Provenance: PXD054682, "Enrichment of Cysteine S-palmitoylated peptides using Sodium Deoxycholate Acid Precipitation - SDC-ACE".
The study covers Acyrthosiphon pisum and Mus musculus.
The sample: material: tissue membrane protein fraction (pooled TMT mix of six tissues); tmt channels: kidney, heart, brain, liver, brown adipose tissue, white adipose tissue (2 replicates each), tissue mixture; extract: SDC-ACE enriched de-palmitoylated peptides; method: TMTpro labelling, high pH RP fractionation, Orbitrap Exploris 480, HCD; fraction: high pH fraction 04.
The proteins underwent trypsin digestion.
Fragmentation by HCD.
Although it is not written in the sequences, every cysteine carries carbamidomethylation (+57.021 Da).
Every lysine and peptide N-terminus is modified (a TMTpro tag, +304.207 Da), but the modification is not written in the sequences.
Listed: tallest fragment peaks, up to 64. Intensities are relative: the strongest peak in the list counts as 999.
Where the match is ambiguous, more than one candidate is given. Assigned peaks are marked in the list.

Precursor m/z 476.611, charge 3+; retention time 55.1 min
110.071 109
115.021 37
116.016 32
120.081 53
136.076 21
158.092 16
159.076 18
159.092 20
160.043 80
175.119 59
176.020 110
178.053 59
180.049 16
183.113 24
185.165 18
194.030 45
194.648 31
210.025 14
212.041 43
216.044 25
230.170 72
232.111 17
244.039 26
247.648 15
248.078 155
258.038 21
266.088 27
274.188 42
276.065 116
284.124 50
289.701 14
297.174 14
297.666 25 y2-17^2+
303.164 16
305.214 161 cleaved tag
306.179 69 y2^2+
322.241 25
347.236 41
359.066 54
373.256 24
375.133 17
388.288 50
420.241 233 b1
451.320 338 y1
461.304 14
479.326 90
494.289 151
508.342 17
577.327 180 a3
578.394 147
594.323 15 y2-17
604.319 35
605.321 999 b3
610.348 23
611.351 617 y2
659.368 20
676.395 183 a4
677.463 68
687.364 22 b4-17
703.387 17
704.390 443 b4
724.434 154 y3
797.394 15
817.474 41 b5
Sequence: DGQVLCK, medium / NGEVICK, very low
More than one peptide fits the precursor and some of the fragments.
Measured neutral mass: 1426.811 Da